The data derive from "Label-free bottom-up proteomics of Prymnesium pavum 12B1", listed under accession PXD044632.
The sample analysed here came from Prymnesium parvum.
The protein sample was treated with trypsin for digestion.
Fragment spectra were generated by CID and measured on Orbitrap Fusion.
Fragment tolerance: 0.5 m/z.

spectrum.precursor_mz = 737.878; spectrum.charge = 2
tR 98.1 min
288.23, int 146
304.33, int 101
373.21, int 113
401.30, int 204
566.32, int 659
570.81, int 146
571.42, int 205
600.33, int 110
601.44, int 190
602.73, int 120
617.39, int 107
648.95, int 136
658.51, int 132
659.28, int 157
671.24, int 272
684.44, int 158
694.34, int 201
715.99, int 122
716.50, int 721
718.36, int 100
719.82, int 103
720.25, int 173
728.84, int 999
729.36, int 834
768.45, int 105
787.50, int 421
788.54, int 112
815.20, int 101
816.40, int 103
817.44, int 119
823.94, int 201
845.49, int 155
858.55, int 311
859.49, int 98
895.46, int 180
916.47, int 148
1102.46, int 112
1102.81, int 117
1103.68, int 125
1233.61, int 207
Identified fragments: 728.84 precursor-H2O++ | 716.50 y6+ | 787.50 y7+ | 858.55 y8+ | 671.24 b6-NH3+ | 1233.61 y11+ | 401.30 y3+ | 601.44 y5+ | 288.23 y2+ | 373.21 b3+ | 1102.46 y10+ | 788.54 y7+ isotope | 600.33 b5-NH3+ | 617.39 b5+ or y11++ | 859.49 y8+ isotope
Call: QLMDEAADSILLR
Assignment confidence: 0.99
Monoisotopic mass: 1473.7497 Da
Matched intensity: 47%
Bond coverage: 8 of 12
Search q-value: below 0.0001
Order taken from the database: Q1-L2, D4-E5, S9-I10, L12-R13